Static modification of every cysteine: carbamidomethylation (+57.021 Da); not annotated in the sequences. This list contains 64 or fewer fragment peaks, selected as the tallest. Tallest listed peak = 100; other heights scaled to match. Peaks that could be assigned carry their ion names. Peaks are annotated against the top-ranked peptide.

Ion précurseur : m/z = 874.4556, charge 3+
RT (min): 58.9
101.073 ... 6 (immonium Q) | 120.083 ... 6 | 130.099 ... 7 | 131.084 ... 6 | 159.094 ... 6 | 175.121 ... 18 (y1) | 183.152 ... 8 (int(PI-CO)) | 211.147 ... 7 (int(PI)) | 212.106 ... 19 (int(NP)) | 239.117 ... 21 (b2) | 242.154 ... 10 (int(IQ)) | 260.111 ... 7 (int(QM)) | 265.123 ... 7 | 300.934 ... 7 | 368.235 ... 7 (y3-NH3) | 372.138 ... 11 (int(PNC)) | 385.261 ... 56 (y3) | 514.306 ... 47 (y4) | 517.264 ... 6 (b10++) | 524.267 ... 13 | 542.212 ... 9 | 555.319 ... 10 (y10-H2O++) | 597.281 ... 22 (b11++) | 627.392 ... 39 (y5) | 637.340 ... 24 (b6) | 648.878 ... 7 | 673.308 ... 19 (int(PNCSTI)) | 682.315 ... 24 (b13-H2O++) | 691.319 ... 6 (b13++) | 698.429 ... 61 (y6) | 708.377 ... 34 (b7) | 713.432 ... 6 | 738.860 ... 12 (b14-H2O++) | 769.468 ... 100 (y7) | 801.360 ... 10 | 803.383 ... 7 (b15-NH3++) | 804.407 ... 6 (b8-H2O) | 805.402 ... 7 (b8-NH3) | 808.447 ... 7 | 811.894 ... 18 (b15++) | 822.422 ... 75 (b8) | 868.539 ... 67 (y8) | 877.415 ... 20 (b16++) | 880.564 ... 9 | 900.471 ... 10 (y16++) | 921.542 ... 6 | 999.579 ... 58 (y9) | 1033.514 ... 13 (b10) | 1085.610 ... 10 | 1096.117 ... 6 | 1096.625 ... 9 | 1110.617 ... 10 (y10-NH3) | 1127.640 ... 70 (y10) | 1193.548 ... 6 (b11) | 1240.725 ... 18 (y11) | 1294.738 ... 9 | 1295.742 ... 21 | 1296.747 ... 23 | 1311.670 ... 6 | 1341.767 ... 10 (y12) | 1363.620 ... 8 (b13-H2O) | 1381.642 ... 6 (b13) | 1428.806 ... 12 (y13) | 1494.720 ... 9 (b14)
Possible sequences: {"THN[Deamidated]GIIANPNCSTIQMVAALEPIR": "probable, 95%"}
Mods: deamidation on N3; Elemental formula: C111H185N33O36S2; Calculated mass: 2620.3101 Da; Cleavages seen: 17 of 23; Protein: Aspartate-semialdehyde dehydrogenase (asd, A0A1D2LWF2); Position in protein: 120-143; Protein's organism: Brochothrix thermosphacta; Precursor neutral mass: 2620.345 Da

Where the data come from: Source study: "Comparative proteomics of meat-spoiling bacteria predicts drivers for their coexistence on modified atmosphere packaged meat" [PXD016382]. Sample details: material: bacterial cells; medium: meat simulation medium; time: exponential growth phase. The enzyme used for digestion was trypsin. Setup: Q Exactive HF-X, HCD.